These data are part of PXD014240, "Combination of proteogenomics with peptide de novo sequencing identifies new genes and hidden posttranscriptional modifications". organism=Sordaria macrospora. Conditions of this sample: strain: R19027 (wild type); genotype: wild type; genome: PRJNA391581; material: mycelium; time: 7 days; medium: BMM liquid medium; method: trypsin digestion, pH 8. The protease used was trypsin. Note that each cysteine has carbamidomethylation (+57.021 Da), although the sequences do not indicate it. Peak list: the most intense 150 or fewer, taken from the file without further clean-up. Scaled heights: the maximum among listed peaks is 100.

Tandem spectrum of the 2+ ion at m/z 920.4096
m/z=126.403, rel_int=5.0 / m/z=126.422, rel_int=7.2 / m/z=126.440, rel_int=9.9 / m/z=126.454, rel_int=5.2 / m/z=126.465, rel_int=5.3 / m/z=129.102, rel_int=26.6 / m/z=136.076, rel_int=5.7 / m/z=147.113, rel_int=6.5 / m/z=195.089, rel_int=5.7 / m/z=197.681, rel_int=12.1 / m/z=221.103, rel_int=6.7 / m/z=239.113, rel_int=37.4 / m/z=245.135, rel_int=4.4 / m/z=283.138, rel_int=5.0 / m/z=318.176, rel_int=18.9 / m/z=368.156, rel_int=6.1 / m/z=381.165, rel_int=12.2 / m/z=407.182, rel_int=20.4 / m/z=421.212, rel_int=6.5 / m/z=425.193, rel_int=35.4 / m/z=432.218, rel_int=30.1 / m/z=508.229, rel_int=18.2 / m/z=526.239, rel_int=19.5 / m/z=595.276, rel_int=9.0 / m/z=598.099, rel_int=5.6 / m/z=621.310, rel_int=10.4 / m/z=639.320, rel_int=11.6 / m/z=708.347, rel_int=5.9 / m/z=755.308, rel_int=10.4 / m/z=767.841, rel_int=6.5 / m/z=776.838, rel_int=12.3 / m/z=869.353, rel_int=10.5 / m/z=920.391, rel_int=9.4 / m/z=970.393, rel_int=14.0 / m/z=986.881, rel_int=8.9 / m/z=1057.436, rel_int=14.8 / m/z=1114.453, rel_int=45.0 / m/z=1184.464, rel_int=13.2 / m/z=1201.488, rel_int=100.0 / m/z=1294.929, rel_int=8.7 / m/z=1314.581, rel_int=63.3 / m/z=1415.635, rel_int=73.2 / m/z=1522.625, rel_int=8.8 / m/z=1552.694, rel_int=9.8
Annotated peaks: y1 = 147.113, y3 = 318.176, y4 = 432.218, y5 = 595.276, y6 = 755.308, y7 = 869.353, y8 = 970.393, y9 = 1057.436, y10 = 1114.453, y11 = 1201.488, y12 = 1314.581, y13 = 1415.635, y14 = 1552.694, y14^2+ = 776.838, b3 = 425.193, b4 = 526.239, b5 = 639.320, b13 = 1522.625, y1-H2O = 129.102, y11-NH3 = 1184.464, y14-H2O^2+ = 767.841, b3-H2O = 407.182, b4-H2O = 508.229, b5-H2O = 621.310, b6-H2O = 708.347, int(TH-H2O) = 221.103, int(TH) = 239.113, immonium Y = 136.076
Likeliest peptide: WTHTLSGSTNCYNGNK (prob. 99%)
Mods: only the fixed ones
Error: +2.2 ppm
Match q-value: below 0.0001
Source protein: Glucanase (SMACR_03724, A0A8S8ZGG9)
Position in protein: 56-71
Neutral mass: 1838.805 Da